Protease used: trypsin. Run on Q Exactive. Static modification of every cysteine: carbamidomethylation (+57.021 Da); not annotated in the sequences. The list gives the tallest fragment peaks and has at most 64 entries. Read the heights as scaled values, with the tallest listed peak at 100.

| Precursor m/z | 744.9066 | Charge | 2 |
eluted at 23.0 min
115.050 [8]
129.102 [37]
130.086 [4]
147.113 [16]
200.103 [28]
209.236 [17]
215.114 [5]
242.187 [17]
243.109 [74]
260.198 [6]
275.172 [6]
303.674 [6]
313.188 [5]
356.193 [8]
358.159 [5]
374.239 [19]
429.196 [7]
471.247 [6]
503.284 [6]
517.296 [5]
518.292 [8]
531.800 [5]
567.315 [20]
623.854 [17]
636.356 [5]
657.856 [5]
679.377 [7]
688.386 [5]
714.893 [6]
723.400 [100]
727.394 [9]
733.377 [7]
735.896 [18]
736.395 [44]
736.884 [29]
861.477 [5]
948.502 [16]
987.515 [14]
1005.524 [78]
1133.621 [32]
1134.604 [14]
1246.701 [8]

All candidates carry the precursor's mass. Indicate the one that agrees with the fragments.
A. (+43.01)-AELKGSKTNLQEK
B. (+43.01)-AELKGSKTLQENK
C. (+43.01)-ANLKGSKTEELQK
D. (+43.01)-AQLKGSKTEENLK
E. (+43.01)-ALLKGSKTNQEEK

D

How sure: 90%
Matched peaks: y9 = 1005.524, b2 = 243.109, parent-NH3++ = 736.395, y1-H2O = 129.102, y10 = 1133.621, y10++ = 567.315, y3 = 374.239, parent-H2O++ = 735.896, y11++ = 623.854, y2-H2O = 242.187, y1 = 147.113, y8 = 948.502, y9-H2O = 987.515, b3 = 356.193, b1 = 115.050, y11 = 1246.701, y12-NH3++ = 679.377, y6 = 733.377, y2 = 260.198, y4 = 503.284, a2 = 215.114, y7 = 861.477, y1-NH3 = 130.086